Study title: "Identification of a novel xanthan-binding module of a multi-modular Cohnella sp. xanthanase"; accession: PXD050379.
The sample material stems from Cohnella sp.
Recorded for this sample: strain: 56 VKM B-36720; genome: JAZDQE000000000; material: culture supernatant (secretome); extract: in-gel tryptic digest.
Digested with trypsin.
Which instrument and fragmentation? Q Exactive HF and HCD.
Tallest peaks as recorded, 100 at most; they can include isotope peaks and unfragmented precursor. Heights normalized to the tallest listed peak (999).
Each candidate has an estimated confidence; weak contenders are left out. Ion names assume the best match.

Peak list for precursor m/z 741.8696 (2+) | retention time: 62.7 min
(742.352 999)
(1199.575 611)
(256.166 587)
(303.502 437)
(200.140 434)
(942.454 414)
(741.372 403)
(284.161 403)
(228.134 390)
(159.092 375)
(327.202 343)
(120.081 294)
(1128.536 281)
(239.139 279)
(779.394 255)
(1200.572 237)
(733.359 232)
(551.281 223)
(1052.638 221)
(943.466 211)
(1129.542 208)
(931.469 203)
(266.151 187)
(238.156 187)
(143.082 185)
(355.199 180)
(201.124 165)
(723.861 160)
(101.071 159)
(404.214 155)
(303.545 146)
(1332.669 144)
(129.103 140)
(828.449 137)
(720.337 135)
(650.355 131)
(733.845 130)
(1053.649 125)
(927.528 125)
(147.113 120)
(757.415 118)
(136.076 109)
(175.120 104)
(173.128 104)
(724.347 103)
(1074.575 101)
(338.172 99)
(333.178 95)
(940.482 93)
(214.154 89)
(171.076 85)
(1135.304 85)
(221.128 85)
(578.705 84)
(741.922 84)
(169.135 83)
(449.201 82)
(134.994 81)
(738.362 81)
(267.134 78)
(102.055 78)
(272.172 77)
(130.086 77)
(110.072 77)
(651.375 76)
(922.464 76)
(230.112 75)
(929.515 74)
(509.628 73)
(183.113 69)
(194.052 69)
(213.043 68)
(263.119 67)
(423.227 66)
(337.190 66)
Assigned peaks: 147.113 = y1 +K; 333.178 = y3 +GE; 404.214 = y4 +A; 551.281 = y5 +F; 650.355 = y6 +V; 779.394 = y7 +E; 942.454 = y8 +Y; 1128.536 = y9 +W; 1199.575 = y10 +A; 171.076 = b1 +(ac)-Q; 284.161 = b2 +I; 355.199 = b3 +A; 129.103 = y1-18; 130.086 = y1-17; 266.151 = b2-18; 267.134 = b2-17; 337.190 = b3-18; 338.172 = b3-17; 143.082 = a1; 256.166 = a2; 327.202 = a3; 733.359 = precursor-17^2; 101.071 = imm(Q); 102.055 = imm(E); 120.081 = imm(F); 136.076 = imm(Y); 159.092 = imm(W); 1129.542 = y9+i; 1200.572 = y10+i
Potential peptides:
1. (ac)-QIAWYEVFAGEK	0.55
2. none of these	0.45